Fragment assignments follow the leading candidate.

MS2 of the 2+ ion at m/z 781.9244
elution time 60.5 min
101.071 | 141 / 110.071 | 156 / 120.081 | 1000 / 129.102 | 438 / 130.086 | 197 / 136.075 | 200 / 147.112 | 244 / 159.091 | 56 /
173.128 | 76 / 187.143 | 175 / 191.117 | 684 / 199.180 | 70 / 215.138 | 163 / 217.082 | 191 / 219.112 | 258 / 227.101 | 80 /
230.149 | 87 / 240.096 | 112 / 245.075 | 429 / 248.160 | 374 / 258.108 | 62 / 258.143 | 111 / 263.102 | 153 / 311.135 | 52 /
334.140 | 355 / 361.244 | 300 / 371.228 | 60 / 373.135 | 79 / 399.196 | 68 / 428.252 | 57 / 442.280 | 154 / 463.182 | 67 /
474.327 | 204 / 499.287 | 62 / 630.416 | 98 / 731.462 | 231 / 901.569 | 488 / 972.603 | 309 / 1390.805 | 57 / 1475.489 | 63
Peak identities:
Q immonium	101.071
F immonium	120.081
y1-18	129.102
y1-17	130.086
y1	147.112
internal LT-28	187.143
a2	191.117
internal LT	215.138
internal DE-28	217.082
b2	219.112
y2-18	230.149
internal EQ-18	240.096
internal DE	245.075
y2	248.160
internal EQ	258.108
internal TGV	258.143
internal FD	263.102
b3	334.140
y3	361.244
internal LTGV	371.228
internal DEQ	373.135
y9-18^2	442.280
b4	463.182
y4	474.327
y6	630.416
y7	731.462
y9	901.569
y10	972.603
Best hit: AFDEQAGLTGVILTK
Est. probability: 0.99
Alternative assignments: none close
Formula: C70H115N17O23
Theoretical neutral mass: 1561.8352 Da
Explained intensity: 88%
Bond coverage: 11 of 14
Source protein: Signal recognition particle protein (ffh, A0AA87NNP4)
Precursor neutral mass: 1561.834 Da

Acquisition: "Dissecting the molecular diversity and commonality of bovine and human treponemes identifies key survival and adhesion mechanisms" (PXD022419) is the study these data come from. Conditions of this sample: material: cell pellet. Enzyme used for proteolysis: trypsin. Instrument: Q Exactive.